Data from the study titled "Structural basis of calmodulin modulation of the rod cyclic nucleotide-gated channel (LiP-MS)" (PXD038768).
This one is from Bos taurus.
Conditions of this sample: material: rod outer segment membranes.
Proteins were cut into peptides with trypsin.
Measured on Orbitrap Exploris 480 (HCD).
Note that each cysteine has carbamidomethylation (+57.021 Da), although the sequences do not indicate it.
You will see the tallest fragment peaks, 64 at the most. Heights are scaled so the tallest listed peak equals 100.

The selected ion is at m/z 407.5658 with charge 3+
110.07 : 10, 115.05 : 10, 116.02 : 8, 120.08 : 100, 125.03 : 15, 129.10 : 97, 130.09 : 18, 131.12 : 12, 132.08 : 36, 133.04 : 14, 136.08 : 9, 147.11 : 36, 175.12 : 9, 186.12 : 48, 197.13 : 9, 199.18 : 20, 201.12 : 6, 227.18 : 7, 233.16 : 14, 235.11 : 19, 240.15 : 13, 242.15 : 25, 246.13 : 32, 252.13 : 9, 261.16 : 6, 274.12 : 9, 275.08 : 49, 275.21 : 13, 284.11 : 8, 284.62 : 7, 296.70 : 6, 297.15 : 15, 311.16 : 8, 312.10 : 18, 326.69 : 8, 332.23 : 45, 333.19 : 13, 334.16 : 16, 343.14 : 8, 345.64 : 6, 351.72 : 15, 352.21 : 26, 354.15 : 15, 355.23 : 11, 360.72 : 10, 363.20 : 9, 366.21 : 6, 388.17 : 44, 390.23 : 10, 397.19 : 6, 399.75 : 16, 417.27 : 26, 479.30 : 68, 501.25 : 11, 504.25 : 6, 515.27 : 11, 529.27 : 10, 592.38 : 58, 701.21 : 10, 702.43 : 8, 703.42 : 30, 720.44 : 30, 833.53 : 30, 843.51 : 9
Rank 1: NCILQLFGKK - 99%
Modified residues: only the fixed ones
Molecular formula: C55H93N15O14S
Monoisotopic mass: 1219.6747 Da
Precursor mass error: +0.7 ppm
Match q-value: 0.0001
Source protein: Long-wave-sensitive opsin 1 (OPN1LW, Q9BGI7)
Residues: 331-340
Species: Bos taurus
Neutral mass: 1219.676 Da
Order taken from the database: N1-C2
Peaks accounted for: 147.11: y1, 275.21: y2, 332.23: y3, 479.30: y4, 240.15: y4²⁺, 592.38: y5, 296.70: y5²⁺, 720.44: y6, 360.72: y6²⁺, 833.53: y7, 417.27: y7²⁺, 275.08: b2, 388.17: b3, 501.25: b4, 129.10: y1-H2O, 130.09: y1-NH3, 703.42: y6-NH3, 352.21: y6-NH3²⁺, 186.12: int(GK), 199.18: int(IL-CO), 227.18: int(IL), 233.16: int(LF-CO), 242.15: int(LQ), 246.13: int(CI-CO), 261.16: int(LF), 274.12: int(CI), 333.19: int(FGK), 355.23: int(ILQ), 515.27: int(CILQ), 120.08: imm(F), 133.04: imm(C(cam))